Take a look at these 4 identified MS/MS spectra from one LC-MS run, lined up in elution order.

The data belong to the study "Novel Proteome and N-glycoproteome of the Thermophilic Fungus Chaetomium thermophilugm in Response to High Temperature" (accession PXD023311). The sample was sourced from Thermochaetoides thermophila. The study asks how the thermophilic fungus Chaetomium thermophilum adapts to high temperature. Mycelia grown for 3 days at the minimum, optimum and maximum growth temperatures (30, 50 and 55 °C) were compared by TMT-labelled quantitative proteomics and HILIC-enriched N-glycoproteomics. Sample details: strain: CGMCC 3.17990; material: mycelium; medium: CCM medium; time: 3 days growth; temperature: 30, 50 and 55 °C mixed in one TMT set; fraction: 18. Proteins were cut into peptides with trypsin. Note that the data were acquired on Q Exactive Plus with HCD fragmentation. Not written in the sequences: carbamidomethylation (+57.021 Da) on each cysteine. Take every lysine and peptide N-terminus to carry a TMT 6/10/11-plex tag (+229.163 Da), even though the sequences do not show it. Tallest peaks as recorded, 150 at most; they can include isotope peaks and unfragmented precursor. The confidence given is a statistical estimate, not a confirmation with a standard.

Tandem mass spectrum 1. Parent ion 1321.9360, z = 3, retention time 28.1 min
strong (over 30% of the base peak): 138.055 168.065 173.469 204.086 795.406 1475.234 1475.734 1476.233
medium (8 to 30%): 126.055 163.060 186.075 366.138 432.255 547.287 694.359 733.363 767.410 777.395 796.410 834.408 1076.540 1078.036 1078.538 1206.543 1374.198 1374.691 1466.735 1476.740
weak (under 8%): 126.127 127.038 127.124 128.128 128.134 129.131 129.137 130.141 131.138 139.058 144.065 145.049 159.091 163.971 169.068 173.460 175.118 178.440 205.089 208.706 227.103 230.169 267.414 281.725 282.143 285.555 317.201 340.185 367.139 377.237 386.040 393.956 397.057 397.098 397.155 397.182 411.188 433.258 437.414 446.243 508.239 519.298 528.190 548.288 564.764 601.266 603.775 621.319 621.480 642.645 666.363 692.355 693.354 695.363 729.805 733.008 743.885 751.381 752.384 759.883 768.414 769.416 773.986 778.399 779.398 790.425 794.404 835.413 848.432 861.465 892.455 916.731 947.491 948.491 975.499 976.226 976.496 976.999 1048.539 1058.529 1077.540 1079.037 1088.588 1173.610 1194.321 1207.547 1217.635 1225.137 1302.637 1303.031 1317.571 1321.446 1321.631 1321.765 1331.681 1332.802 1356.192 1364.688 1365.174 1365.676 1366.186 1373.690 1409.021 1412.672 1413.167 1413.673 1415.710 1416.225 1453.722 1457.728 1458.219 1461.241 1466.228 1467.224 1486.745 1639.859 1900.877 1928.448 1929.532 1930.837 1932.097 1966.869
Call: SETFTPPSPELAAAGN[+1216.4229]ITWDGSIR at M+1 (0.90)
Backbone bonds with an ion: 15 of 23
Ions assigned:
126.127	reporter
127.124	reporter
128.128	reporter
128.134	reporter
129.131	reporter
129.137	reporter
130.141	reporter
131.138	reporter
138.055	HexNAc fragment oxonium
139.058	HexNAc fragment oxonium isotope
144.065	HexNAc fragment oxonium
159.091	imm(W)
168.065	HexNAc-2H2O oxonium
169.068	HexNAc-2H2O oxonium isotope
175.118	y1+
186.075	HexNAc-H2O oxonium
204.086	HexNAc oxonium
205.089	HexNAc oxonium isotope
227.103	internal PE
230.169	intact tag
282.143	internal PPS
317.201	b1+
340.185	internal PEL
366.138	HexHexNAc oxonium
367.139	HexHexNAc oxonium isotope
411.188	internal PSPE
432.255	y4+
433.258	y4+ isotope
446.243	b2+
508.239	internal PPSPE
519.298	a3+
528.190	Hex2HexNAc oxonium
547.287	b3+
548.288	b3+ isotope
621.319	internal PPSPEL
666.363	a4+
694.359	b4+
695.363	b4+ isotope
733.363	y6+
767.410	a5+
768.414	a5+ isotope
769.416	a5+ 2nd isotope
777.395	b5-H2O+
778.399	b5-H2O+ isotope
779.398	b5-H2O+ 2nd isotope
795.406	b5+
796.410	b5+ isotope
834.408	y7+
835.413	y7+ isotope
892.455	b6+
947.491	y8+
948.491	y8+ isotope
976.496	y19++
976.999	y19++ isotope
1058.529	b8-H2O+
1076.540	b8+
1077.540	b8+ isotope
1302.637	b10+
1373.690	Y0++
1374.198	Y0++ isotope
1374.691	Y0++ 2nd isotope
1415.710	b11+
1475.234	Y1++
1475.734	Y1++ isotope
1476.233	Y1++ 2nd isotope
1476.740	Y1++ 3rd isotope
1486.745	b12+

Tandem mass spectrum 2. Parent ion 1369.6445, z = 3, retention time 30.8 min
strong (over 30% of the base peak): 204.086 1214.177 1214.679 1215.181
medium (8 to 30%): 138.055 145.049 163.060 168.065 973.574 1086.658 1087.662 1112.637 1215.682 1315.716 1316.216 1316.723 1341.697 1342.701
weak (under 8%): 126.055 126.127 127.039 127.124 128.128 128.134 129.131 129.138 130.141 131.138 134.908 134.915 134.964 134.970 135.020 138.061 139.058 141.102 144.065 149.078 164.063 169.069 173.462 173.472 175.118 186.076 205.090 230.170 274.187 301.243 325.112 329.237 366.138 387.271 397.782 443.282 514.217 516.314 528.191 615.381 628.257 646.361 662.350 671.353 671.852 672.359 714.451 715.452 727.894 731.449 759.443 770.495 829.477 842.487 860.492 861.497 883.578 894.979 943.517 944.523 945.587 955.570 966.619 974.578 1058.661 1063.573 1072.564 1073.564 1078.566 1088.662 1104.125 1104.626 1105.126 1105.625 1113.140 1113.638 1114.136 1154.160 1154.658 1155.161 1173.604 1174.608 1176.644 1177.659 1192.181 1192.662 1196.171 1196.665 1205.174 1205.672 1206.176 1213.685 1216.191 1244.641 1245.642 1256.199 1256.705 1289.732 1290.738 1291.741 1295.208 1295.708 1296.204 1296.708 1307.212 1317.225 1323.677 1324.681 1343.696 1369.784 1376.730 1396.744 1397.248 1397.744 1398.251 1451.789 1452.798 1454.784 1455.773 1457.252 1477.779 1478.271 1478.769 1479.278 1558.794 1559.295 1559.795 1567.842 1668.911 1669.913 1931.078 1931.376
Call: VNITILPATENDVVEIVR with an N-glycan of about 1882 Da, composition not settled, taking the precursor as the M+1 isotope peak (0.90)
Ions assigned:
126.127	reporter
127.124	reporter
128.128	reporter
128.134	reporter
129.131	reporter
129.138	reporter
130.141	reporter
131.138	reporter
138.055	HexNAc fragment oxonium
139.058	HexNAc fragment oxonium isotope
144.065	HexNAc fragment oxonium
168.065	HexNAc-2H2O oxonium
169.069	HexNAc-2H2O oxonium isotope
175.118	y1+
186.076	HexNAc-H2O oxonium
204.086	HexNAc oxonium
205.090	HexNAc oxonium isotope
230.170	intact tag
301.243	a1+
329.237	b1+
366.138	HexHexNAc oxonium
387.271	y3+
443.282	b2+
516.314	y4+
528.191	Hex2HexNAc oxonium
615.381	y5+
628.257	internal PATEND
662.350	y12-H2O++
671.353	y12++
671.852	y12++ isotope
672.359	y12++ 2nd isotope
714.451	y6+
715.452	y6+ isotope
727.894	y13++
829.477	y7+
883.578	b6+
943.517	y8+
944.523	y8+ isotope
1072.564	y9+
1073.564	y9+ isotope
1112.637	Y0++
1113.140	Y0++ isotope
1113.638	Y0++ 2nd isotope
1114.136	Y0++ 3rd isotope
1173.604	y10+
1174.608	y10+ isotope
1214.177	Y1++
1214.679	Y1++ isotope
1215.181	Y1++ 2nd isotope
1215.682	Y1++ 3rd isotope
1244.641	y11+
1245.642	y11+ isotope
1315.716	Y2++
1316.216	Y2++ isotope
1316.723	Y2++ 2nd isotope
1317.225	Y2++ 3rd isotope
1323.677	y12-H2O+
1324.681	y12-NH3+
1341.697	y12+
1342.701	y12+ isotope
1343.696	y12+ 2nd isotope
1396.744	Y3++
1397.248	Y3++ isotope
1397.744	Y3++ 2nd isotope
1398.251	Y3++ 3rd isotope
1454.784	y13+
1477.779	Y4++
1478.271	Y4++ isotope
1478.769	Y4++ 2nd isotope
1479.278	Y4++ 3rd isotope

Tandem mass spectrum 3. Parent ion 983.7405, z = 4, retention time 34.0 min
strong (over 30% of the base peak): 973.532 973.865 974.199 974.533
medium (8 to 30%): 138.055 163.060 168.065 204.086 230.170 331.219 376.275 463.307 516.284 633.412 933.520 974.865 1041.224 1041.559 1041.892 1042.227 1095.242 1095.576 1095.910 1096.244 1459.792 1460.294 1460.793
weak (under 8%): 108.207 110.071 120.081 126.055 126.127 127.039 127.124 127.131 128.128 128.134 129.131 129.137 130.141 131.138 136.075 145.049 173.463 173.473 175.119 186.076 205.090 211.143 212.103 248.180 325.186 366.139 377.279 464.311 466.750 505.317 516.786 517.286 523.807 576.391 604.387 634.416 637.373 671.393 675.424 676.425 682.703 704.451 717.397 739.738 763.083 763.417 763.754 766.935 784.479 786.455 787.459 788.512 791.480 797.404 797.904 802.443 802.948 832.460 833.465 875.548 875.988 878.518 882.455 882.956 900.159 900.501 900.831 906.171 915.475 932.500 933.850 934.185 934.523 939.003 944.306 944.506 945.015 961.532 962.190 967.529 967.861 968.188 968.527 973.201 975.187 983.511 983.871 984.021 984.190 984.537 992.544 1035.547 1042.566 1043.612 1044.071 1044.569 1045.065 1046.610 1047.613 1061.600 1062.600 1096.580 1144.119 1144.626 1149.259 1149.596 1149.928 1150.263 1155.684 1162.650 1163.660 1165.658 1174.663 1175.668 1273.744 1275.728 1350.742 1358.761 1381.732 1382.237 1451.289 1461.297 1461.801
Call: N[+1216.4229]ATLPLIGLFAQTDVPFEIDRR (0.90)
Backbone bonds with an ion: 8 of 21
Ions assigned:
120.081	imm(F)
126.127	reporter
127.124	reporter
127.131	reporter
128.128	reporter
128.134	reporter
129.131	reporter
129.137	reporter
130.141	reporter
131.138	reporter
138.055	HexNAc fragment oxonium
168.065	HexNAc-2H2O oxonium
175.119	y1+
186.076	HexNAc-H2O oxonium
204.086	HexNAc oxonium
205.090	HexNAc oxonium isotope
211.143	internal LP
230.170	intact tag
331.219	y2+
366.139	HexHexNAc oxonium
466.750	y7++
516.284	y8++
516.786	y8++ isotope
517.286	y8++ 2nd isotope
797.404	y13++
797.904	y13++ isotope
882.455	y15++
882.956	y15++ isotope
915.475	y7-NH3+
932.500	y7+
939.003	y16++
973.532	Y1+++
973.865	Y1+++ isotope
974.199	Y1+++ 2nd isotope
974.533	Y1+++ 3rd isotope
1035.547	y18-NH3++
1041.224	Y2+++
1041.559	Y2+++ isotope
1041.892	Y2+++ 2nd isotope
1042.227	Y2+++ 3rd isotope
1044.071	y18++
1044.569	y18++ isotope
1045.065	y18++ 2nd isotope
1095.242	Y3+++
1095.576	Y3+++ isotope
1095.910	Y3+++ 2nd isotope
1096.244	Y3+++ 3rd isotope
1149.259	Y4+++
1149.596	Y4+++ isotope
1149.928	Y4+++ 2nd isotope
1150.263	Y4+++ 3rd isotope
1459.792	Y1++
1460.294	Y1++ isotope
1460.793	Y1++ 2nd isotope
1461.297	Y1++ 3rd isotope

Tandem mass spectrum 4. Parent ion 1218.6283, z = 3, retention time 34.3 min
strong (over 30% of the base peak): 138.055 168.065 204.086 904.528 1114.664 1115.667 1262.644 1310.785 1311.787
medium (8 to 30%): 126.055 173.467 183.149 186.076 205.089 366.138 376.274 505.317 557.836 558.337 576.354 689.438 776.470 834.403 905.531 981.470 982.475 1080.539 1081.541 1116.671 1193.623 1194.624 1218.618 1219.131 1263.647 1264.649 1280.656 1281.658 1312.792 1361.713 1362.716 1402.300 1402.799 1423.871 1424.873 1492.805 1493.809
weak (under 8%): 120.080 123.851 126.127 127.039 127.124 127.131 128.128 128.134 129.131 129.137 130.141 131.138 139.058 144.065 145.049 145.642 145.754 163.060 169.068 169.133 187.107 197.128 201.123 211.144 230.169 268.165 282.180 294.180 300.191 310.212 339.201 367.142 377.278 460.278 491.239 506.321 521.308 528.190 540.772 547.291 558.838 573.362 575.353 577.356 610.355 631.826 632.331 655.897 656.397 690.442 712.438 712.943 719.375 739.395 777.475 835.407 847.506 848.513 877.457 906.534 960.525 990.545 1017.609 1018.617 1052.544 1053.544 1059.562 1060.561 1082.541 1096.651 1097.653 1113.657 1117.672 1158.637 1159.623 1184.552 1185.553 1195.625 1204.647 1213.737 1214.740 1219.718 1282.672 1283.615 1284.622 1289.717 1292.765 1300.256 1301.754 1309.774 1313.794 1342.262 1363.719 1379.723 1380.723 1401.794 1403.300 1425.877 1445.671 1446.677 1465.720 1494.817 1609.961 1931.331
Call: N[+1054.3700]ATDFVISVLPVPIGASLAEK (0.90)
Backbone bonds with an ion: 14 of 20
Ions assigned:
120.080	imm(F)
126.127	reporter
127.124	reporter
127.131	reporter
128.128	reporter
128.134	reporter
129.131	reporter
129.137	reporter
130.141	reporter
131.138	reporter
138.055	HexNAc fragment oxonium
139.058	HexNAc fragment oxonium isotope
144.065	HexNAc fragment oxonium
168.065	HexNAc-2H2O oxonium
169.068	HexNAc-2H2O oxonium isotope
169.133	internal PV-CO
183.149	internal LP-CO
186.076	HexNAc-H2O oxonium
187.107	internal SV
197.128	internal PV
201.123	internal IS
204.086	HexNAc oxonium
205.089	HexNAc oxonium isotope
211.144	internal LP
230.169	intact tag
268.165	internal PIG
282.180	internal VIS-H2O
294.180	internal PVP
300.191	internal VIS
310.212	internal VLP
339.201	internal PIGA
366.138	HexHexNAc oxonium
367.142	HexHexNAc oxonium isotope
376.274	y1+
377.278	y1+ isotope
505.317	y2+
506.321	y2+ isotope
528.190	Hex2HexNAc oxonium
557.836	y9++
558.337	y9++ isotope
558.838	y9++ 2nd isotope
576.354	y3+
577.356	y3+ isotope
655.897	y11++
656.397	y11++ isotope
689.438	y4+
690.442	y4+ isotope
712.438	y12++
712.943	y12++ isotope
776.470	y5+
777.475	y5+ isotope
847.506	y6+
848.513	y6+ isotope
877.457	b6+
904.528	y7+
905.531	y7+ isotope
906.534	y7+ 2nd isotope
990.545	b7+
1017.609	y8+
1018.617	y8+ isotope
1059.562	b8-H2O+
1060.561	b8-H2O+ isotope
1096.651	y9-H2O+
1097.653	y9-H2O+ isotope
1114.664	y9+
1115.667	y9+ isotope
1116.671	y9+ 2nd isotope
1117.672	y9+ 3rd isotope
1158.637	b9-H2O+
1159.623	b9-NH3+
1213.737	y10+
1214.740	y10+ isotope
1289.717	b10+
1292.765	y11-H2O+
1300.256	Y0++
1310.785	y11+
1311.787	y11+ isotope
1312.792	y11+ 2nd isotope
1313.794	y11+ 3rd isotope
1401.794	Y1++
1402.300	Y1++ isotope
1402.799	Y1++ 2nd isotope
1403.300	Y1++ 3rd isotope
1423.871	y12+
1424.873	y12+ isotope
1425.877	y12+ 2nd isotope
1609.961	y14+